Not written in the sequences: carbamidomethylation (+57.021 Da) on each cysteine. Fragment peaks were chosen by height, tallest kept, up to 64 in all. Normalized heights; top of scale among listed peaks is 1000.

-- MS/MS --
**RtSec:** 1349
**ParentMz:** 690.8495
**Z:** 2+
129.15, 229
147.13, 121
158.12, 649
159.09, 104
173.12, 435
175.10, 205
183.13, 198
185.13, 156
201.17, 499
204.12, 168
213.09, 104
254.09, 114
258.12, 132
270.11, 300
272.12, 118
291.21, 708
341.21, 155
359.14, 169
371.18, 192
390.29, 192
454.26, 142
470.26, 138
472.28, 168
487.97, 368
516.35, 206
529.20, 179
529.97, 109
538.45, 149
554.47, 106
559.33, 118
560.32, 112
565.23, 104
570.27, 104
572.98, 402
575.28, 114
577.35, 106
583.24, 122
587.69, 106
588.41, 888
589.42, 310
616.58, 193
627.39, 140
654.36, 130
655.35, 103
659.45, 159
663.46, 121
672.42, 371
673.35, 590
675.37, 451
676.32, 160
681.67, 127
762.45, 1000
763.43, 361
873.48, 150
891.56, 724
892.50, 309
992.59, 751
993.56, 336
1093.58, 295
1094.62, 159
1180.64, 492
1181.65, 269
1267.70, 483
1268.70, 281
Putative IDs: {"ISSTTESSPTVSGK": "99%"}
Formula: C56H97N15O25
Calculated monoisotopic mass: 1379.6780 Da
Bond coverage: 12 of 13
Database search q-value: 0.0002
Source protein: Uncharacterized protein (30M24.175, Q586S4)
Taxon: Trypanosoma brucei
Order not fixed by the main ion series: P9-T10
Assignments: [(129.15, "y1-18"), (147.13, "y1"), (173.12, "a2"), (183.13, "b2-18"), (201.17, "b2"), (204.12, "y2"), (270.11, "b3-18"), (291.21, "y3"), (371.18, "b4-18"), (390.29, "y4"), (472.28, "b5-18"), (588.41, "y6"), (589.42, "y6+i"), (675.37, "y7"), (676.32, "y7+i"), (762.45, "y8"), (763.43, "y8+i"), (891.56, "y9"), (892.50, "y9+i"), (992.59, "y10"), (993.56, "y10+i"), (1093.58, "y11"), (1094.62, "y11+i"), (1180.64, "y12"), (1181.65, "y12+i"), (1267.70, "y13"), (1268.70, "y13+i")]

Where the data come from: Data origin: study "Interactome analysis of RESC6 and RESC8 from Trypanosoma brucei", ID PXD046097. The sample under study is from Trypanosoma brucei. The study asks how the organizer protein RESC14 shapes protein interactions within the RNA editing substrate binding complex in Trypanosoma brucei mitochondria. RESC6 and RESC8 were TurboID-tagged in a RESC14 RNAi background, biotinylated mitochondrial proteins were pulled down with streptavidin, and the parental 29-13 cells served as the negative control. Digestion: trypsin. Instrument: Orbitrap Fusion Lumos; fragmentation: HCD. Fragment m/z values are accurate only to about 0.5.